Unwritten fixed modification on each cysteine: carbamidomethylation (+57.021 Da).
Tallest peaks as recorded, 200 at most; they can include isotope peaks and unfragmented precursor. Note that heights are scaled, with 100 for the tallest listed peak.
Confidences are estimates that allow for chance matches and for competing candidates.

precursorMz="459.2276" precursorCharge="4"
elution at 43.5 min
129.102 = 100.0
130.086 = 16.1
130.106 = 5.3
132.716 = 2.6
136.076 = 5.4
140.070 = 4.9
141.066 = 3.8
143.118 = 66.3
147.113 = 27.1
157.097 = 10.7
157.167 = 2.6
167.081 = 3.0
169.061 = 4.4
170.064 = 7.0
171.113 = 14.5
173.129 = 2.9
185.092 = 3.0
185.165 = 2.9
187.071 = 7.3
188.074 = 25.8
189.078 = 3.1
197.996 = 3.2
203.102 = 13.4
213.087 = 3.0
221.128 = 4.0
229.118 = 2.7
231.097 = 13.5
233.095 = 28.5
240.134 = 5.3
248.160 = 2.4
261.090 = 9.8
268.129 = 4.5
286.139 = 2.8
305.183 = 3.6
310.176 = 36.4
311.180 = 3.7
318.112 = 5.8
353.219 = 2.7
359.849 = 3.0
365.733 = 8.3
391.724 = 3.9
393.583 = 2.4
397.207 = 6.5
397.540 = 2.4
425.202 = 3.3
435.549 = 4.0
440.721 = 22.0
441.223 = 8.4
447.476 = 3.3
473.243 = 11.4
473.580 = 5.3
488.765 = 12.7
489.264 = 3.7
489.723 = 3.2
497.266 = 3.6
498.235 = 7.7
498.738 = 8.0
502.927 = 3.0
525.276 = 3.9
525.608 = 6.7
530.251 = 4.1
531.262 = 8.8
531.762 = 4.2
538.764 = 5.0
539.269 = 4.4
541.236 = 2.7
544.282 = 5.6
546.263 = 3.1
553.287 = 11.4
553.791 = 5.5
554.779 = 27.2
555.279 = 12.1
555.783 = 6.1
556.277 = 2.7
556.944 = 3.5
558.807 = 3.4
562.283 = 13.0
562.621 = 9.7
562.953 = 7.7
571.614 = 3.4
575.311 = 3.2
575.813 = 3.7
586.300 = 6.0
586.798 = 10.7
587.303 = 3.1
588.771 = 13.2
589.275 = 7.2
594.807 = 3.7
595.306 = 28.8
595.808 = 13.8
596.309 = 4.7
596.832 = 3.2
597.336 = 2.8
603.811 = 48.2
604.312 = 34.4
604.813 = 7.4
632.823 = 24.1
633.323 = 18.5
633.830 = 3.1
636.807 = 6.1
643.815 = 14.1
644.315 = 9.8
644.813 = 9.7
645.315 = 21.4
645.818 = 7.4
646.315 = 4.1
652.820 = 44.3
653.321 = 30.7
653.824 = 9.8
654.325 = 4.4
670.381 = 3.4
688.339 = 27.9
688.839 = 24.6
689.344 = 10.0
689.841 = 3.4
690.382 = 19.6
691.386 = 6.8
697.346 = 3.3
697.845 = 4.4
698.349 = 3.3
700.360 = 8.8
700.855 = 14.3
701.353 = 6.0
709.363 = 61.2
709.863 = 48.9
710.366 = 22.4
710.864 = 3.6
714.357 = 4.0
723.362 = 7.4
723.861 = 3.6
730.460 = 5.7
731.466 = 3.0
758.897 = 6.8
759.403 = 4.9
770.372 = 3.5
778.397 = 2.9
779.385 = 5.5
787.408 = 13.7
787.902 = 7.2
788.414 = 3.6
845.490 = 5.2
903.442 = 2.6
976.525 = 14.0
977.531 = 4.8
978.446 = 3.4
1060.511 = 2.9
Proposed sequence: MEGVIDIHRSRDDYK (almost certain, 99%)
Mods: none; Theoretical neutral mass: 1832.8839 Da; Intensity explained: 45%; Bonds covered: 9 of 14; Taxon: Trichoplusia ni; Measured neutral mass: 1832.881 Da; Order not shown by the fragments: M1-E2, H8-D12
Ions assigned: [(129.102, "y1-H2O+"), (130.086, "y1-NH3+"), (130.106, "y1-H2O+ 13C"), (136.076, "immonium Y"), (147.113, "y1+"), (233.095, "a2+"), (261.090, "b2+"), (268.129, "internal EGV-H2O"), (286.139, "internal EGV"), (310.176, "y2+"), (311.180, "y2+ 13C"), (318.112, "b3+"), (397.207, "y9+++"), (397.540, "y9+++ 13C"), (425.202, "y3+"), (435.549, "y10+++"), (473.243, "y11+++"), (473.580, "y11+++ 13C"), (525.276, "y13+++"), (525.608, "y13+++ 13C"), (530.251, "y8-NH3++"), (538.764, "y8++"), (539.269, "y8++ 13C"), (586.300, "y9-H2O++"), (586.798, "y9-NH3++"), (587.303, "y9-NH3++ 13C"), (595.306, "y9++"), (595.808, "y9++ 13C"), (596.309, "y9++ 13C2"), (643.815, "y10-H2O++"), (644.315, "y10-H2O++ 13C"), (644.813, "y10-H2O++ 13C2"), (652.820, "y10++"), (653.321, "y10++ 13C"), (653.824, "y10++ 13C2"), (654.325, "y10++ 13C3"), (700.360, "y11-H2O++"), (700.855, "y11-NH3++"), (701.353, "y11-NH3++ 13C"), (709.363, "y11++"), (709.863, "y11++ 13C"), (710.366, "y11++ 13C2"), (710.864, "y11++ 13C3"), (758.897, "y12++"), (759.403, "y12++ 13C"), (778.397, "y13-H2O++"), (787.408, "y13++")]

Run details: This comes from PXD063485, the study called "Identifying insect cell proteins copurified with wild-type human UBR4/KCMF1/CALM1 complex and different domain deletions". Taxon: Trichoplusia ni. Experimental condition: strain: High Five cells; material: purified recombinant human UBR4/KCMF1/CALM1 complex with copurified insect proteins; extract: HisTrap affinity and size-exclusion purification. The digestion used trypsin. Acquisition: HCD on Orbitrap Exploris 480.